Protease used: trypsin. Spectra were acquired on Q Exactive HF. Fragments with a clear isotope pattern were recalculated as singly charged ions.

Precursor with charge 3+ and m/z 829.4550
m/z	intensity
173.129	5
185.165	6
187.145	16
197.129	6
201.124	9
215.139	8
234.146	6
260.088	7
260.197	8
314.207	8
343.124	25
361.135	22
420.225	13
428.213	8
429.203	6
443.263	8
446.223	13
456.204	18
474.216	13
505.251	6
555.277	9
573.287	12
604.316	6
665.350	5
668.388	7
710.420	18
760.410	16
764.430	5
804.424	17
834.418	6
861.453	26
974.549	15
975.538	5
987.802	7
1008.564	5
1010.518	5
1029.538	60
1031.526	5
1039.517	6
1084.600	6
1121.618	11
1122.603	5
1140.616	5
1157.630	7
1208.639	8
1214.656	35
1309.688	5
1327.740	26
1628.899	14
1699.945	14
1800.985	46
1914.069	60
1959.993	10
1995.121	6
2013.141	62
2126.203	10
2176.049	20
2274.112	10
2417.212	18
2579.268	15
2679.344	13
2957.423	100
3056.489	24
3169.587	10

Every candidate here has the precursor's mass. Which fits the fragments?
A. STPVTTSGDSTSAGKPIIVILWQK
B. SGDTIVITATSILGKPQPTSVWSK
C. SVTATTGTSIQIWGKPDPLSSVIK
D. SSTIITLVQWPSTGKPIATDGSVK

B; SGDTIVITATSILGKPQPTSVWSK. Match counts for b and y ions: 0 for A, 18 for B, 1 for C and 0 for D.

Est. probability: 0.99
Ions assigned: internal SI-CO = 173.129, internal TI-CO = 187.145, internal TI-H2O = 197.129, internal SI = 201.124, internal TI = 215.139, y2 = 234.146, b3 = 260.088, internal TIV = 314.207, b4-H2O = 343.124, b4 = 361.135, y3 = 420.225, a5 = 446.223, b5-H2O = 456.204, b5 = 474.216, b6-H2O = 555.277, b6 = 573.287, y14++ = 764.430, y7 = 804.424, b20-H2O++ = 975.538, y9 = 1029.538, y10-NH3 = 1140.616, y10 = 1157.630, y11 = 1214.656, y12 = 1327.740, y15 = 1628.899, y16 = 1699.945, y17 = 1800.985, y18 = 1914.069, y19-H2O = 1995.121, y19 = 2013.141, y20 = 2126.203